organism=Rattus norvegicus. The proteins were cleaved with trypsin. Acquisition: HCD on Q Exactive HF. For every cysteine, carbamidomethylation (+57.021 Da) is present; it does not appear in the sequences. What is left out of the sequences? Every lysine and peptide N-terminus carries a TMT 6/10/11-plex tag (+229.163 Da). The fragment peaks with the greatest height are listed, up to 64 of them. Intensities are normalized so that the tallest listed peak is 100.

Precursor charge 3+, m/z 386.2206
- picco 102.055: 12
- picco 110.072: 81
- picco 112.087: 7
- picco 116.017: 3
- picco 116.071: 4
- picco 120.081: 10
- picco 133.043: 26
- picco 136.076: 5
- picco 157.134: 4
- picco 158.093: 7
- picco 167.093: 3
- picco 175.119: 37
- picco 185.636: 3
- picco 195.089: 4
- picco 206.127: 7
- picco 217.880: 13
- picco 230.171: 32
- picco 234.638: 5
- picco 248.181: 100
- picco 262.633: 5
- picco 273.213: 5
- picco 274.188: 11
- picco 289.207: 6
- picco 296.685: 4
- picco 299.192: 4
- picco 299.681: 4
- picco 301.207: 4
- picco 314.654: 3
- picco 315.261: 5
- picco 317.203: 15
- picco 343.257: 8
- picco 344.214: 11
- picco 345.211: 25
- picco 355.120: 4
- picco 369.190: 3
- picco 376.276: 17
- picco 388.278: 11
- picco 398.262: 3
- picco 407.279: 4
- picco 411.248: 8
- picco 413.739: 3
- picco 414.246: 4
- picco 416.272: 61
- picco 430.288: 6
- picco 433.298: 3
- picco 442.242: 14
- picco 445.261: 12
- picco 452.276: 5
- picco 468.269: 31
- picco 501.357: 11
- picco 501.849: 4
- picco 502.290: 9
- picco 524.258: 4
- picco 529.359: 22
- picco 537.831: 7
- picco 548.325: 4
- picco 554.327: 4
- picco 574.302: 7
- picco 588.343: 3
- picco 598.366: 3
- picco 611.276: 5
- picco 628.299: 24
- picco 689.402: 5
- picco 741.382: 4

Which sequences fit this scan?
SVLCGHVR
ID confidence: near certain, 99%

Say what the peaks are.
110.072: Imm-H | 416.272: b2 | 175.119: y1 | 230.171: intact tag | 468.269: y4 | 133.043: Imm-C(cam) | 628.299: y5 | 529.359: b3 | 317.203: b1 | 442.242: b6++ | 501.357: a3 | 388.278: a2 | 274.188: y2 | 411.248: y3 | 158.093: y1-NH3 | 206.127: y3++ | 112.087: Imm-R-NH3 | 289.207: a1 | 234.638: y4++ | 611.276: y5-NH3 | 355.120: int. CGH | 741.382: y6 | 195.089: int. GH | 314.654: y5++ | 398.262: b2-H2O | 167.093: int. GH-CO

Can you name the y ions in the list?
y1, y2, y3, y4, y5 and y6.

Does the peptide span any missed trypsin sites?
There are none.

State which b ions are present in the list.
b1, b2, b3 and b6.